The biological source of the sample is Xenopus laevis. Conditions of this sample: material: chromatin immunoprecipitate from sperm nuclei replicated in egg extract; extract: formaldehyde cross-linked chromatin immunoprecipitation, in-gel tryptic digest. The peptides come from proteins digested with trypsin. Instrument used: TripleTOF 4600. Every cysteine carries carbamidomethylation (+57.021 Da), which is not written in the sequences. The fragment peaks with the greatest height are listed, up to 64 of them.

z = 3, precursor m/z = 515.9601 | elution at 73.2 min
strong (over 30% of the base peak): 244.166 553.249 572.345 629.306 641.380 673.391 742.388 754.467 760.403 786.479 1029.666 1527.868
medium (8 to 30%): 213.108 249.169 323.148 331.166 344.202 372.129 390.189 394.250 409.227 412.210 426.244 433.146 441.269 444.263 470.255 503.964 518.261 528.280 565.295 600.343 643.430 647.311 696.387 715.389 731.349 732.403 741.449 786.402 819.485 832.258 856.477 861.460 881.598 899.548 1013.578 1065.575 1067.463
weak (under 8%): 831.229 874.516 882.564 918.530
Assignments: {"y2+ +PK": 244.166, "y5+ +QTV": 572.345, "y6+ +T": 673.391, "y7+ +L": 786.479, "y8+ +L": 899.548, "b5+": 647.311, "b6+ +L": 760.403, "b5-H2O+": 629.306, "b6-H2O+": 742.388, "a6+": 732.403, "int. TQT": 331.166}
ID: EKM[+15.9949]ELLLTQTVPK, high
Mods: oxidation on M3; Calculated monoisotopic mass: 1544.8484 Da; Precursor error: +6.5 ppm; Backbone bonds with an ion: 5 of 12; Measured neutral mass: 1544.858 Da